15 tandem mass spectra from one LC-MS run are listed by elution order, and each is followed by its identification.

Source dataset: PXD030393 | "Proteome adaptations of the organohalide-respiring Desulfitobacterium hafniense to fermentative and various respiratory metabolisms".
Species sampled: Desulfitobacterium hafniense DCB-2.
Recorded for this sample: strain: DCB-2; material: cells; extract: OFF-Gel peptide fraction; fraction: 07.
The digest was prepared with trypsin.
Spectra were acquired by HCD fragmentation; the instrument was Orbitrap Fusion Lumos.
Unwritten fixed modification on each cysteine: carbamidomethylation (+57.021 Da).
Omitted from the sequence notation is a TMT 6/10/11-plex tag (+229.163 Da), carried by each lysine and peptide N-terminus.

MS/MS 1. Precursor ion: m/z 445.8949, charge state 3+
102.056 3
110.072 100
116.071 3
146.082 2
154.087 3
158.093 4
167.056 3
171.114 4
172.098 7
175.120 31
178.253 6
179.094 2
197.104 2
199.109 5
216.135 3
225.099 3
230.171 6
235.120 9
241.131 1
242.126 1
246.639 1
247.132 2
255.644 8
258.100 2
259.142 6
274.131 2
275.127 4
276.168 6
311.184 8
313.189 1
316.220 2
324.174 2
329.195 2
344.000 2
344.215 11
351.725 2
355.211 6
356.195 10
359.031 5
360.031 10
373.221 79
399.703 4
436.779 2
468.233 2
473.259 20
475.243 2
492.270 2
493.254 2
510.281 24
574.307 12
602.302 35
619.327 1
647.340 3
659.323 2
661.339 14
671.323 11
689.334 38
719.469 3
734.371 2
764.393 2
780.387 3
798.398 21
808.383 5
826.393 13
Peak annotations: immonium E (102.056); immonium H (110.072); y1-NH3 (158.093); int PT-CO (171.114); y1 (175.120); int SH-CO (197.104); int PT (199.109); int SH (225.099); intact tag (230.171); int HP (235.120); y4-H2O²⁺ (246.639); y4-NH3²⁺ (247.132); y4²⁺ (255.644); y2-NH3 (259.142); int HH (275.127); y2 (276.168); a1 (316.220); y5²⁺ (324.174); b1 (344.215); y3-H2O (355.211); y3-NH3 (356.195); y3 (373.221); b2 (473.259); y4-H2O (492.270); y4-NH3 (493.254); y4 (510.281); a3 (574.307); b3 (602.302); y5 (647.340); a4 (661.339); b4-H2O (671.323); b4 (689.334); y6 (734.371); a5 (798.398); b5-H2O (808.383); b5 (826.393)
ID: NEESHHPTR 99%
Elemental formula: C52[13C]4H87N18[15N]O19
Cleavages seen: 8 of 8

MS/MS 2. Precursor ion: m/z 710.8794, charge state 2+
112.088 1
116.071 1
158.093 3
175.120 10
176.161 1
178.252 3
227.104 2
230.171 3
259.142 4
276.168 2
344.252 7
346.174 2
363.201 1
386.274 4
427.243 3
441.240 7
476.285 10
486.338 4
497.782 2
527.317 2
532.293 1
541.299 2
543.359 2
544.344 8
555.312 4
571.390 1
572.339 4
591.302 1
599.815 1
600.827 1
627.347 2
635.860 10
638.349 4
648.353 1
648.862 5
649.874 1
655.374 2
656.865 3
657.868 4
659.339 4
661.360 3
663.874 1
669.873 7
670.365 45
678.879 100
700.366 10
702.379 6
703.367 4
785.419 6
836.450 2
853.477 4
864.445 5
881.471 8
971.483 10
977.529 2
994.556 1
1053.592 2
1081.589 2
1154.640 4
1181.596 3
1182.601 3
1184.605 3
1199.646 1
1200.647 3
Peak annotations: immonium R-NH3 (112.088); y1-NH3 (158.093); y1 (175.120); intact tag (230.171); y2-NH3 (259.142); y2 (276.168); y3-NH3 (346.174); y3 (363.201); b1 (386.274); y4 (476.285); a3 (544.344); b3-NH3 (555.312); b3 (572.339); b4-CH4SO (655.374); precursor-CH4SO²⁺ (678.879); y6 (702.379); y7-CH4SO (785.419); b6-CH4SO (881.471); y9-CH4SO (971.483); b7-CH4SO (994.556); b8-CH4SO (1081.589)
ID: RGEM(+15.99)PELSTR 99%
Elemental formula: C55[13C]4H102N17[15N]O20S
Cleavages seen: 7 of 9

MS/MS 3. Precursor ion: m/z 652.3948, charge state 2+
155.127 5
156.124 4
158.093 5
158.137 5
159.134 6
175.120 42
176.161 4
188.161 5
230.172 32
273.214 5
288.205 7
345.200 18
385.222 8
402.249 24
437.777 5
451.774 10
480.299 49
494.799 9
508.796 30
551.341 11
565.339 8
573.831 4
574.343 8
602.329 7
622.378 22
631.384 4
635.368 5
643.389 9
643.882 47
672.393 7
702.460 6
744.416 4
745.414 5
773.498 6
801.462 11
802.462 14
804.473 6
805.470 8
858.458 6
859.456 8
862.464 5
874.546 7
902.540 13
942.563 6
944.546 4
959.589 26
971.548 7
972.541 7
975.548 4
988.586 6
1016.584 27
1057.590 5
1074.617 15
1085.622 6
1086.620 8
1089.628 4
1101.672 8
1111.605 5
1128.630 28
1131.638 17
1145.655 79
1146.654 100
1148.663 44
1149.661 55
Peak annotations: y1-NH3 (158.093); y1 (175.120); intact tag (230.172); y2 (288.205); b1 (345.200); y3-NH3 (385.222); y3 (402.249); b4²⁺ (451.774); y6²⁺ (480.299); b5²⁺ (508.796); b6²⁺ (565.339); y5 (602.329); precursor-H2O²⁺ (643.389); precursor-NH3²⁺ (643.882); int KAEN (672.393); b2 (702.460); b3 (773.498); a4 (874.546); b4 (902.540); y6-NH3 (942.563); y6 (959.589); a5 (988.586); b5 (1016.584)
ID: DKAENIR 99%
Elemental formula: C50[13C]8H100N14[15N]2O17
Cleavages seen: 6 of 6

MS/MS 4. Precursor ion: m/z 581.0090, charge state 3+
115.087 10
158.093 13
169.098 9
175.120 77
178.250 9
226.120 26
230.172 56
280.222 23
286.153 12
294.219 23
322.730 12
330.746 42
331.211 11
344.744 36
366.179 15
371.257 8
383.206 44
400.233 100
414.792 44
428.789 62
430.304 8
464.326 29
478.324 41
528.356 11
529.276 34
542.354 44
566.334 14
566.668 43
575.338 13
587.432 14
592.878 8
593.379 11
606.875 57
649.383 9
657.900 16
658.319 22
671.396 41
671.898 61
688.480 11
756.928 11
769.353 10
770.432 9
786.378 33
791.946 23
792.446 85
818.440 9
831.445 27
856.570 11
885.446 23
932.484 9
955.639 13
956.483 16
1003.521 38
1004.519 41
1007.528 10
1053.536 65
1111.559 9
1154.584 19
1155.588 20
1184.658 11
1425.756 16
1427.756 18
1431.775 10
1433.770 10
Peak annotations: y1-NH3 (158.093); int PA (169.098); y1 (175.120); int PQ (226.120); intact tag (230.172); y2-NH3 (286.153); b1²⁺ (294.219); b2²⁺ (344.744); y3-NH3 (383.206); y3 (400.233); b4²⁺ (428.789); b5²⁺ (478.324); y4 (529.276); b6²⁺ (542.354); precursor-NH3³⁺ (575.338); b1 (587.432); b7²⁺ (606.875); y5 (658.319); b8²⁺ (671.396); b8²⁺ iso1 (671.898); b2 (688.480); y6-NH3 (769.353); y6 (786.378); b4 (856.570); y7 (885.446); b5 (955.639); y8 (956.483); y9 (1053.536); y10 (1154.584); y10 iso1 (1155.588)
ID: KTPAVQEEPQR 99%
Elemental formula: C70[13C]8H131N19[15N]2O23
Cleavages seen: 9 of 10

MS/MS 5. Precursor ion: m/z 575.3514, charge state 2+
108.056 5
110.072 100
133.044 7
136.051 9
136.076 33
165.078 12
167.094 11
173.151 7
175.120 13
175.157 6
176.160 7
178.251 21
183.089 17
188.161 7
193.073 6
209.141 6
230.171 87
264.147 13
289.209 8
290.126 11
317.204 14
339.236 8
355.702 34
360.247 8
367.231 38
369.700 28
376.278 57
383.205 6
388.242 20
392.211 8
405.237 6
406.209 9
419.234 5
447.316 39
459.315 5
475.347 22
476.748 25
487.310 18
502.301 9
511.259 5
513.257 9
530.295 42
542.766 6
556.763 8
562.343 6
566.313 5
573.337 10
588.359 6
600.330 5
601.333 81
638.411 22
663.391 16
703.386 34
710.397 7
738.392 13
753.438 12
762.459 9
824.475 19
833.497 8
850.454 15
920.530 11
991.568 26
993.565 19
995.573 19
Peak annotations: intact tag (230.171); a1 (289.209); b1 (317.204); a2 (360.247); y1 (376.278); b2 (388.242); y2 (447.316); a3 (459.315); b3 (487.310); y3 (562.343); b4 (588.359); y4 (663.391); b5 (703.386); y5 (762.459); y6 (833.497)
ID: SAVTDAK 99%
Elemental formula: C44[13C]8H90N10[15N]2O16
Cleavages seen: 6 of 6

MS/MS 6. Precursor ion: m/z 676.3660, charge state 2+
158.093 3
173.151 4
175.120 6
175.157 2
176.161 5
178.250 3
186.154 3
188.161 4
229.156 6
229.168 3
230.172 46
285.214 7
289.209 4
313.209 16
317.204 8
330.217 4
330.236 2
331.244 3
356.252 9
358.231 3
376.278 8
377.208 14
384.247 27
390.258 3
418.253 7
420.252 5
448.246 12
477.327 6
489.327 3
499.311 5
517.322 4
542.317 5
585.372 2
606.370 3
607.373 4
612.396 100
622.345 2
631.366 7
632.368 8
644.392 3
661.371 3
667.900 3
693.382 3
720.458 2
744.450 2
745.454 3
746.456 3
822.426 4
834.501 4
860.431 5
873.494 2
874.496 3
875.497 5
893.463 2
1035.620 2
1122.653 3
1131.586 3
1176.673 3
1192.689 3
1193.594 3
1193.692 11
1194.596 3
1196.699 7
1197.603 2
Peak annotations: y1-NH3 (158.093); y1 (175.120); intact tag (230.172); a1 (289.209); b1 (317.204); b4 (622.345); b5 (693.382); b6 (822.426); b7 (893.463)
ID: SFSAAEAVNAR 90%
Elemental formula: C55[13C]4H95N16[15N]O19
Cleavages seen: 6 of 10

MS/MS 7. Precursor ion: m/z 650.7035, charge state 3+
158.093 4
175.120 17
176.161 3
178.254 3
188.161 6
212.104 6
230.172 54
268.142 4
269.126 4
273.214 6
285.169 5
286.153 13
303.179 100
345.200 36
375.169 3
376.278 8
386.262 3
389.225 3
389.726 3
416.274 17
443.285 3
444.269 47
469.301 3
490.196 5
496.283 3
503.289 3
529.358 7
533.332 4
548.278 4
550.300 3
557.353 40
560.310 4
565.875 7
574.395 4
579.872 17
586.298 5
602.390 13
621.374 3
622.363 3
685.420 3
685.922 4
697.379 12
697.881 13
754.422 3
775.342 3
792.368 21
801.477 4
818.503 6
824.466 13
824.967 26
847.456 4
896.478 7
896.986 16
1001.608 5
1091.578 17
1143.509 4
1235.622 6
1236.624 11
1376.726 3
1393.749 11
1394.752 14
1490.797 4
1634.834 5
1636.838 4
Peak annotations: y1-NH3 (158.093); y1 (175.120); int PN (212.104); intact tag (230.172); y2-H2O (285.169); y2-NH3 (286.153); y2 (303.179); b1 (345.200); int PNY (375.169); a2 (416.274); b2 (444.269); int PNYD (490.196); a3 (529.358); b3 (557.353); b6²⁺ (579.872); int PFK (602.390); b8²⁺ (685.420); b8²⁺ iso1 (685.922); y9²⁺ (697.379); y9²⁺ iso1 (697.881); y6-NH3 (775.342); y6 (792.368); b5 (801.477); b10²⁺ (824.466); y9-NH3 (1376.726); y9 (1393.749); y9 iso1 (1394.752)
ID: DVIPFKPNYDQR 99%
Elemental formula: C84[13C]8H142N20[15N]2O24
Cleavages seen: 8 of 11

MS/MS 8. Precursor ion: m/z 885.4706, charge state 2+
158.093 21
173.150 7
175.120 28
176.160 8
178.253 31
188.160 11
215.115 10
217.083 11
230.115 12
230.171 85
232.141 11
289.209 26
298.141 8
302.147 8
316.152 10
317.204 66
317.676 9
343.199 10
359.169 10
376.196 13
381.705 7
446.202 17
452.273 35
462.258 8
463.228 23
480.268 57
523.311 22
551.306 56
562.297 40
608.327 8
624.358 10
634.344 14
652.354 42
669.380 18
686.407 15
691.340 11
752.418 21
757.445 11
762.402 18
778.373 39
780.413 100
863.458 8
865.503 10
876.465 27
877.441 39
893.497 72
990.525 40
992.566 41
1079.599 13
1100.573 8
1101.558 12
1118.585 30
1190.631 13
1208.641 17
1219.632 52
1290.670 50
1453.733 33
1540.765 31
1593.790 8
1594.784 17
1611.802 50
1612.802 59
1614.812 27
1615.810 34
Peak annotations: y1-NH3 (158.093); y1 (175.120); y2-NH3 (215.115); int SE (217.083); int TQ (230.115); intact tag (230.171); y2 (232.141); a1 (289.209); int VSE-H2O (298.141); y3-NH3 (302.147); int VSE (316.152); b1 (317.204); int TQL (343.199); y4-NH3 (359.169); y4 (376.196); y5-NH3 (446.202); a2 (452.273); b2-H2O (462.258); y5 (463.228); b2 (480.268); a3 (523.311); b3 (551.306); y6 (562.297); a4 (624.358); b4-H2O (634.344); b4 (652.354); y7 (691.340); a5 (752.418); b5-H2O (762.402); y8 (778.373); b5 (780.413); a6 (865.503); precursor-H2O²⁺ (876.465); y9 (877.441); b6 (893.497); y10 (990.525); b7 (992.566); b8 (1079.599); y11-H2O (1100.573); y11-NH3 (1101.558); y11 (1118.585); b9-H2O (1190.631); b9 (1208.641); y12 (1219.632); y13 (1290.670); y14 (1453.733)
ID: SYATQLVSEVSGSGR 99%
Elemental formula: C72[13C]4H125N20[15N]O27
Cleavages seen: 13 of 14

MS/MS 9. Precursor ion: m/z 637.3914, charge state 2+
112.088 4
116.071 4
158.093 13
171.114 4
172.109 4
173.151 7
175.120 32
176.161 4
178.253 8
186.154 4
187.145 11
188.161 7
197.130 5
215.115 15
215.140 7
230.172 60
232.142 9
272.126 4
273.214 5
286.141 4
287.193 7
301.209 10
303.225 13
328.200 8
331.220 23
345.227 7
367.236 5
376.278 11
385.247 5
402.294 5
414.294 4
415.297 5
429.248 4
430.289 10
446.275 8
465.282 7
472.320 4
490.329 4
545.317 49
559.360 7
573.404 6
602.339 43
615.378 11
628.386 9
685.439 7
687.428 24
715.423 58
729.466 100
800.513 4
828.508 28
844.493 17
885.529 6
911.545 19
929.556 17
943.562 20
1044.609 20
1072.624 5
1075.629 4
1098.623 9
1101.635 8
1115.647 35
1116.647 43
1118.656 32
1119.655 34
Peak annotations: immonium R-NH3 (112.088); y1-NH3 (158.093); int GI (171.114); y1 (175.120); int LT-CO (187.145); int LT-H2O (197.130); y2-NH3 (215.115); int LT (215.140); intact tag (230.172); y2 (232.142); int VDG (272.126); int DGI (286.141); a1 (303.225); y3-NH3 (328.200); b1 (331.220); y3 (345.227); int GILT (385.247); a2 (402.294); y4-NH3 (429.248); b2 (430.289); y4 (446.275); b3 (545.317); y5 (559.360); b4 (602.339); precursor-H2O²⁺ (628.386); a5 (687.428); b5 (715.423); y7 (729.466); a6 (800.513); b6 (828.508); y8 (844.493); b7-H2O (911.545); b7 (929.556); y9 (943.562)
ID: TVDGILTIGR 99%
Elemental formula: C53[13C]4H101N14[15N]O17
Cleavages seen: 9 of 9

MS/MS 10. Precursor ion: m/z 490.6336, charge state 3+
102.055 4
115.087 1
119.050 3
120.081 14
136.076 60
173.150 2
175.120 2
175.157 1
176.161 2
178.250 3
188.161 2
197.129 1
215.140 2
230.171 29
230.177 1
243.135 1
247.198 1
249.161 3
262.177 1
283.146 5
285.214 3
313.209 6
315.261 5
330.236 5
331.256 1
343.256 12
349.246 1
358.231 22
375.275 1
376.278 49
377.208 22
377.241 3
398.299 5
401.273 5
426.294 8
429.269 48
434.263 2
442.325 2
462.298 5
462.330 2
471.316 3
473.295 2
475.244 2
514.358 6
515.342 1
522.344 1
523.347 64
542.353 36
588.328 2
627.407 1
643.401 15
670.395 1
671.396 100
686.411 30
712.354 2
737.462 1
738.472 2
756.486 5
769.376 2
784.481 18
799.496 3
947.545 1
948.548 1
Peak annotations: immonium E (102.055); immonium F (120.081); immonium Y (136.076); int LE-CO (215.140); intact tag (230.171); int LE (243.135); y2²⁺ (262.177); a1 (330.236); b1 (358.231); y1 (376.278); a2 (401.273); b2 (429.269); a3 (514.358); y2 (523.347); b3 (542.353); a4 (643.401); b4 (671.396); y3 (686.411); a5 (756.486); b5 (784.481); y4 (799.496); b6 (947.545); b6 iso1 (948.548)
ID: QALEIYFK 99%
Elemental formula: C65[13C]8H114N12[15N]2O17
Cleavages seen: 7 of 7

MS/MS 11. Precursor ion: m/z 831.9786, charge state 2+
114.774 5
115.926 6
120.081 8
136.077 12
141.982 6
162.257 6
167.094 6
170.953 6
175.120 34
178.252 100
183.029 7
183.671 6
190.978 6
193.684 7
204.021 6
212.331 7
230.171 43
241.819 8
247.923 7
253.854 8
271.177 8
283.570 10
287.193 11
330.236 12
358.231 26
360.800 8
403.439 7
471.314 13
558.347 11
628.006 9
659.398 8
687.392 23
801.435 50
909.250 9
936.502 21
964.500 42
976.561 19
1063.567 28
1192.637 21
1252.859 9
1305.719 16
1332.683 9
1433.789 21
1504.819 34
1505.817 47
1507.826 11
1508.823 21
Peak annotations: immonium Y (136.077); y1 (175.120); intact tag (230.171); y2-NH3 (271.177); b1 (287.193); a2 (330.236); b2 (358.231); b3 (471.314); b4 (558.347); a5 (659.398); b5 (687.392); b6 (801.435); a7 (936.502); b7 (964.500); y8 (976.561); b8 (1063.567); y10 (1192.637); y11 (1305.719)
ID: GALSENYVLQALR 99%
Elemental formula: C71[13C]4H124N19[15N]O22
Cleavages seen: 9 of 12

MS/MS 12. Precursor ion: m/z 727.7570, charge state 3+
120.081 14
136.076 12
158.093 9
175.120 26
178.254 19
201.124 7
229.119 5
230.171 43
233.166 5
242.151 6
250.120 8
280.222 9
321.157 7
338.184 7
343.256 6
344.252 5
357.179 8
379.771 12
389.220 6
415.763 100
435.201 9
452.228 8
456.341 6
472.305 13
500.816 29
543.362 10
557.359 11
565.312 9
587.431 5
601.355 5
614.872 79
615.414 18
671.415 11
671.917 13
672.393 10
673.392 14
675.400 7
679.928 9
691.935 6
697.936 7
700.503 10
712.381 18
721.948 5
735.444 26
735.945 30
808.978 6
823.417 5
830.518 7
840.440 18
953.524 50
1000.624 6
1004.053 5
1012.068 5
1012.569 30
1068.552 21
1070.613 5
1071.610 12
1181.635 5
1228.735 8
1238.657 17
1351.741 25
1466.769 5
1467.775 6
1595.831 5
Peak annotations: immonium F (120.081); immonium Y (136.076); y1-NH3 (158.093); y1 (175.120); int DL-CO (201.124); int DL (229.119); intact tag (230.171); int LQ (242.151); y2-NH3 (321.157); y2 (338.184); int QDL (357.179); int LQF (389.220); b3²⁺ (415.763); y3-NH3 (435.201); y3 (452.228); b4²⁺ (472.305); b5²⁺ (500.816); b6²⁺ (557.359); y4 (565.312); b1 (587.431); b7²⁺ (614.872); b8²⁺ (671.415); b8²⁺ iso1 (671.917); y5 (712.381); b9²⁺ (735.444); b9²⁺ iso1 (735.945); b10²⁺ (808.978); y6-NH3 (823.417); b3 (830.518); y6 (840.440); y7 (953.524); b5 (1000.624); y8 (1068.552); y9 (1181.635); b7 (1228.735); y10 (1238.657); y11 (1351.741); y12 (1466.769); y12 iso1 (1467.775)
ID: KQDLGIDLQFINYR 99%
Elemental formula: C94[13C]8H163N23[15N]2O27
Cleavages seen: 13 of 13

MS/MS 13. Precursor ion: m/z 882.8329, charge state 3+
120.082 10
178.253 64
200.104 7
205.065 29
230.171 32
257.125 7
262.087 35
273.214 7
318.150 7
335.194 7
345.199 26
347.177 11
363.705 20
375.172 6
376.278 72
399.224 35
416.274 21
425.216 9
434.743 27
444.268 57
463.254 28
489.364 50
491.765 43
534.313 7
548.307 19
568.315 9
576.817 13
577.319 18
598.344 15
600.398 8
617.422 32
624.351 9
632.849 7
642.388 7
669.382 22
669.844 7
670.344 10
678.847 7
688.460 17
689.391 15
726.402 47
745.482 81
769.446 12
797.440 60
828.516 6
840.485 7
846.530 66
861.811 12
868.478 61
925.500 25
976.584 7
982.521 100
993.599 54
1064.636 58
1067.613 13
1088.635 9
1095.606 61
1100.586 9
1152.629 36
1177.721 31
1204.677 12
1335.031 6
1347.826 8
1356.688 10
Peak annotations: immonium F (120.082); int AQ (200.104); int GM(+15.99) (205.065); intact tag (230.171); int GAQ (257.125); int GM(+15.99)G (262.087); int LGM(+15.99) (318.150); b1 (345.199); int GLGM(+15.99) (375.172); y1 (376.278); a2 (416.274); int PGAGAA (425.216); b2 (444.268); y2 (489.364); b4 (598.344); y3-NH3 (600.398); y3 (617.422); b5 (669.382); y4 (688.460); b6 (726.402); y5 (745.482); a7 (769.446); b7 (797.440); y6-H2O (828.516); a8 (840.485); y6 (846.530); b8 (868.478); b9 (925.500); b10 (982.521); y7 (993.599); y8 (1064.636); a11 (1067.613); b11 (1095.606); b12 (1152.629); y9 (1177.721); y11 (1347.826); b14 (1356.688)
ID: DVPGAGAAGGLGM(+15.99)GLLAFTGAQLK 99%
Elemental formula: C112[13C]8H198N28[15N]2O34S
Cleavages seen: 22 of 23

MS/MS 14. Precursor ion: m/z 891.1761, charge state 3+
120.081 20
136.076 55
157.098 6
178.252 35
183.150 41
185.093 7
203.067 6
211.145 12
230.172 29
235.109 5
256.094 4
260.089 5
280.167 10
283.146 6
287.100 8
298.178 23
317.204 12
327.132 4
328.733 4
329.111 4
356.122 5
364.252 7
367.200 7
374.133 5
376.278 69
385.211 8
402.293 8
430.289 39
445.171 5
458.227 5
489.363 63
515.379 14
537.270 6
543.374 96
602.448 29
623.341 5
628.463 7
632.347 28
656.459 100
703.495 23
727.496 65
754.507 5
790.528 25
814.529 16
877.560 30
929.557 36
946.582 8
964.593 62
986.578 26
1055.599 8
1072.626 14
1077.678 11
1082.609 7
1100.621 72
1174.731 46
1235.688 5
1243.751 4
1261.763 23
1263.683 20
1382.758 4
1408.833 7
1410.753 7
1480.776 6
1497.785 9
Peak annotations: immonium F (120.081); immonium Y (136.076); int SP-CO (157.098); int PI-CO (183.150); int SP (185.093); int SD (203.067); int PI (211.145); intact tag (230.172); int FS (235.109); int SDG (260.089); int SPI-H2O (280.167); int DGN (287.100); int SPI (298.178); b1 (317.204); int SDGN (374.133); y1 (376.278); int SPIS (385.211); a2 (402.293); b2 (430.289); y2 (489.363); a3 (515.379); b3 (543.374); y3 (602.448); a4 (628.463); b4 (656.459); y4 (703.495); b5 (727.496); y5 (790.528); b6 (814.529); y6 (877.560); b7 (929.557); y7-H2O (946.582); y7 (964.593); b8 (986.578); a9 (1072.626); y8 (1077.678); b9-H2O (1082.609); b9 (1100.621); y9 (1174.731); a10 (1235.688); y10-H2O (1243.751); y10 (1261.763); b10 (1263.683); a11 (1382.758); y11 (1408.833); b11 (1410.753); b12 (1497.785)
ID: SLIIASDGNYFSPISSSTLLK 99%
Elemental formula: C116[13C]8H201N25[15N]2O37
Cleavages seen: 20 of 20

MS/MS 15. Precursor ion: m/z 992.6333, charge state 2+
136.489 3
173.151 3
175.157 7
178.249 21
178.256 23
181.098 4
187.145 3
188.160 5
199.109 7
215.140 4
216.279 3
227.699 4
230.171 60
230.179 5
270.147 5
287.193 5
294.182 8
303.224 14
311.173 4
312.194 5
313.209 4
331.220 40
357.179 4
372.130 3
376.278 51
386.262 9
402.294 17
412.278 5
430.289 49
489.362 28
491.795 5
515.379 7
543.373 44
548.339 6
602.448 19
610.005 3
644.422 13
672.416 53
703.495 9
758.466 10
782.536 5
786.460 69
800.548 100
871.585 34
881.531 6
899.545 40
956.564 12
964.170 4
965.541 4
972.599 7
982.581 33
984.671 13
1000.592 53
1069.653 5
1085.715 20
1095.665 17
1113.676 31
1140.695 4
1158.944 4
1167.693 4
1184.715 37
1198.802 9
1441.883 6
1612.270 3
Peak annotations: int PT-H2O (181.098); int LT-CO (187.145); int PT (199.109); int LT (215.140); intact tag (230.171); int APT (270.147); int PTL-H2O (294.182); a1 (303.224); int PTL (312.194); b1 (331.220); int LEN (357.179); y1 (376.278); a2 (402.294); b2-H2O (412.278); b2 (430.289); y2 (489.362); a3 (515.379); b3 (543.373); y3 (602.448); a4 (644.422); b4 (672.416); y4 (703.495); a5 (758.466); y5-H2O (782.536); b5 (786.460); y5 (800.548); y6 (871.585); b6-H2O (881.531); b6 (899.545); a7 (972.599); b7-H2O (982.581); y7 (984.671); b7 (1000.592); y8 (1085.715); b8-H2O (1095.665); b8 (1113.676); b9-NH3 (1167.693); b9 (1184.715); y9 (1198.802); y11 (1441.883)
ID: TVLENLTLAPTLIK 99%
Elemental formula: C86[13C]8H164N18[15N]2O25
Cleavages seen: 13 of 13